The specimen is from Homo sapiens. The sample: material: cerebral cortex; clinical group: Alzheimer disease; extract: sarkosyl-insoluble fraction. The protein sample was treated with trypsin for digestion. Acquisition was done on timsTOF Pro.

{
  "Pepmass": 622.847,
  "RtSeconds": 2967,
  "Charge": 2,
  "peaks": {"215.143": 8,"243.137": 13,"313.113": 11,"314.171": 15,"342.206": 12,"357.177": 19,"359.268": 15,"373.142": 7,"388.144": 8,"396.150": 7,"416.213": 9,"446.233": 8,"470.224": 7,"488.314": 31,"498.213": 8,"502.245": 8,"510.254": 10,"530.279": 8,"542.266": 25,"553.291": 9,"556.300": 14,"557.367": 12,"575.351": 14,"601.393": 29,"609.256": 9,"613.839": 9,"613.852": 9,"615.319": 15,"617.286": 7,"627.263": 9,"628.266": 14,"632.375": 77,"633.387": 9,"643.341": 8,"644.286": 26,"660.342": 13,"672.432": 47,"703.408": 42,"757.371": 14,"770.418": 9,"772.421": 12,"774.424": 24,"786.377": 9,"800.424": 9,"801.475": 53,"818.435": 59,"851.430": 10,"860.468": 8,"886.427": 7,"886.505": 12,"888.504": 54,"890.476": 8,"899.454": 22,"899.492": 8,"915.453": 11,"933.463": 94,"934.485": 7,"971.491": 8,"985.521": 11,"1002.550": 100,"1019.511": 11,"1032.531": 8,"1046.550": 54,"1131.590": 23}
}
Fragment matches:
- 359.268: y3+
- 488.314: y4+
- 601.393: y5+
- 672.432: y6+
- 801.475: y7+
- 888.504: y8+
- 1002.550: y9+
- 1131.590: y10+
- 243.137: b2+
- 357.177: b3+
- 644.286: b6+
- 757.371: b7+
- 886.427: b8+
- 985.521: y9-NH3+
- 627.263: b6-NH3+
- 215.143: a2+
- 613.839: precursor-H2O++
- 314.171: int EAL
- 342.206: int ELV
Peptide matches:
1. LENSEALELVK - confident
Modifications: none; Molecular formula: C54H93N13O20; Monoisotopic mass: 1243.6660 Da; Bonds covered: 8 of 10; Protein match: Gamma-enolase (ENO2, P09104); Protein's organism: Homo sapiens; Measured neutral mass: 1243.679 Da; Termini: one end was not made by the enzyme; Residues whose order the peaks leave open: L9-K11